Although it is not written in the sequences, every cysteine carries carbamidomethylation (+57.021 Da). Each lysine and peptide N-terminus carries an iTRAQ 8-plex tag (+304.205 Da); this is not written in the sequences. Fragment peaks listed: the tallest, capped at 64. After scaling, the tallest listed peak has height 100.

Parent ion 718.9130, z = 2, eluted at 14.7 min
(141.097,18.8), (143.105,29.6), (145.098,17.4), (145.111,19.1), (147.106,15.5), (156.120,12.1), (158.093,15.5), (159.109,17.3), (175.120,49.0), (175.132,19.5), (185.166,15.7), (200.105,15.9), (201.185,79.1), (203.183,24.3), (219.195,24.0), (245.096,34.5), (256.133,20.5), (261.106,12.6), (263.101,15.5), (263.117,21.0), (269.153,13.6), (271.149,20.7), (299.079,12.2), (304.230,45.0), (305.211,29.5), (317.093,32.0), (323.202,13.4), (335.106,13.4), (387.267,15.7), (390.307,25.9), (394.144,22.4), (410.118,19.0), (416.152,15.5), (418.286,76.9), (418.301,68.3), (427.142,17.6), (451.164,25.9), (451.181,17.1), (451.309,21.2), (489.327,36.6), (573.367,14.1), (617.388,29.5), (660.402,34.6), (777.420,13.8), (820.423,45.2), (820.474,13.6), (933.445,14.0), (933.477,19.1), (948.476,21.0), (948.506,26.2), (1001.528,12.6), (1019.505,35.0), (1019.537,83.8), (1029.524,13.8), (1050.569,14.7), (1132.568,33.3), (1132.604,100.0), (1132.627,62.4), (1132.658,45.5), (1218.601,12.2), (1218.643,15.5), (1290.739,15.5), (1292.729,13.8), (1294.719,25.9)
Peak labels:
  175.120 y1+
  387.267 y3+
  573.367 y5+
  660.402 y6+
  820.423 y7+
  948.506 y8+
  1019.537 y9+
  418.301 b1+
  489.327 b2+
  617.388 b3+
  777.420 b4+
  1050.569 b7+
  158.093 y1-NH3+
  1001.528 y9-H2O+
  933.477 b6-H2O+
  1132.604 b8-NH3+
  390.307 a1+
  305.211 tag ion
Rank 1: LAQCSSVVIR
Confidence: 99%
Precursor mass error: -0.7 ppm
Matched intensity: 37%
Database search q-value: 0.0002
Measured neutral mass: 1435.811 Da
Order not shown by the fragments: S6-V7, V8-I9

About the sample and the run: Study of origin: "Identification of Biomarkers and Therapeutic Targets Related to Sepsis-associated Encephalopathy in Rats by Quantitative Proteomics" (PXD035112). Biological source: Rattus norvegicus. Recorded for this sample: strain: Sprague-Dawley; material: whole brain tissue; time: 24 h after surgery; mixed groups: cecal ligation and puncture sepsis and sham surgery. The peptides come from proteins digested with trypsin. The mass spectrometer used for acquisition was TripleTOF 5600.